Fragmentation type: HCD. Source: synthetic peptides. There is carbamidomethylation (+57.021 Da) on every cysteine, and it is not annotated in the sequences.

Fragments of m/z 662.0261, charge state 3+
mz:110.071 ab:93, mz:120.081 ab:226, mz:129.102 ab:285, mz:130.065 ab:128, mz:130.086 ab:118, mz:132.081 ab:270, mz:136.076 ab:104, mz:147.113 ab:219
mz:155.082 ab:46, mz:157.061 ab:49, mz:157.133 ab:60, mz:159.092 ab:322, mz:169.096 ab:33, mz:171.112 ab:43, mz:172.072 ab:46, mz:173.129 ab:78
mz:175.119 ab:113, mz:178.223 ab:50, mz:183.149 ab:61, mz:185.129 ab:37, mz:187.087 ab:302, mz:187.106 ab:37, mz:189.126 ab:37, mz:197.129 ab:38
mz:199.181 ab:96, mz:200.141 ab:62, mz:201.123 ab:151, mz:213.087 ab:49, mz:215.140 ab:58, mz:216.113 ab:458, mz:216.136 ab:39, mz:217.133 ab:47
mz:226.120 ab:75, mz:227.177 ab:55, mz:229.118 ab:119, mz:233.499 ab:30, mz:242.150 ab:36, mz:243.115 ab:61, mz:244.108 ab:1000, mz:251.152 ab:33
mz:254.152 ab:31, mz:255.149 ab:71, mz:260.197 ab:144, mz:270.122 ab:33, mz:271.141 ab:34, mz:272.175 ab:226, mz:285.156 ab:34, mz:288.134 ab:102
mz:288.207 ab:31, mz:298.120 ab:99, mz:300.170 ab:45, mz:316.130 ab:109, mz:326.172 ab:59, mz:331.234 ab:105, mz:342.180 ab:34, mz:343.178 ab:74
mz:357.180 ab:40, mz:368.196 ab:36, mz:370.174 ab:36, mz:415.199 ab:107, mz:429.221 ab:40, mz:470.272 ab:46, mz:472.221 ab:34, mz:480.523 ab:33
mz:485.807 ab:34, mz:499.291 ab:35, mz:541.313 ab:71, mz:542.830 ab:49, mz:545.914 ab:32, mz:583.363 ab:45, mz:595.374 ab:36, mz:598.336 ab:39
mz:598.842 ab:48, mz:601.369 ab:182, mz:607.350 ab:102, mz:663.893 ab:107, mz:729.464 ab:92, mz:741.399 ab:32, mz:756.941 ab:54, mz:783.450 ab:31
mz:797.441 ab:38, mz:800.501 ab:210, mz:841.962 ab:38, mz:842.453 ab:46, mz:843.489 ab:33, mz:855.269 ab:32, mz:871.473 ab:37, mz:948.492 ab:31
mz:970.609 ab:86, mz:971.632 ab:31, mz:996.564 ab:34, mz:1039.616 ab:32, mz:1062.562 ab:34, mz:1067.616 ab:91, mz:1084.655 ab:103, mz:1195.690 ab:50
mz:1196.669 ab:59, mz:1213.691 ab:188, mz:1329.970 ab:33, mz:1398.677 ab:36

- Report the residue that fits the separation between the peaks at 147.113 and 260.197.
  The gap amounts to 113.084; the matching residue is leucine or isoleucine (L/I) at residue mass 113.084.

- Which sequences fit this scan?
  1. GWVEWIENGIAKGNVALK	0.99

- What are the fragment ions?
  129.102 → y1-H2O
130.086 → y1-NH3
147.113 → y1
157.133 → int(IA-CO)
159.092 → immonium W
171.112 → int(GI)
172.072 → int(NG)
185.129 → int(IA)
200.141 → int(AK)
201.123 → int(VE-CO)
216.113 → a2
229.118 → int(VE)
242.150 → int(GIA)
244.108 → b2
260.197 → y2
271.141 → int(GNV)
272.175 → int(WI-CO)
285.156 → int(NGI)
288.134 → int(EW-CO)
298.120 → int(EW-H2O)
300.170 → int(WI)
316.130 → int(EW)
331.234 → y3
342.180 → int(GNVA)
343.178 → b3
357.180 → int(IEN)
415.199 → int(WVE)
472.221 → b4
485.807 → y10++
542.830 → y11++
598.842 → y12-NH3++
601.369 → y6
607.350 → y12++
663.893 → y13++
729.464 → y7
756.941 → y14++
800.501 → y8
970.609 → y10
1067.616 → y11-NH3
1084.655 → y11
1195.690 → y12-H2O
1196.669 → y12-NH3
1213.691 → y12

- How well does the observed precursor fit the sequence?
  The theoretical value, m/z 662.0265, yields a relative error of -0.7 ppm.

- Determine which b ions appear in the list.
  b2, b3 and b4.

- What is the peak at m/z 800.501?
  What appears at m/z 800.501 is y8, namely the last 8 residues (AKGNVALK), charge 1+.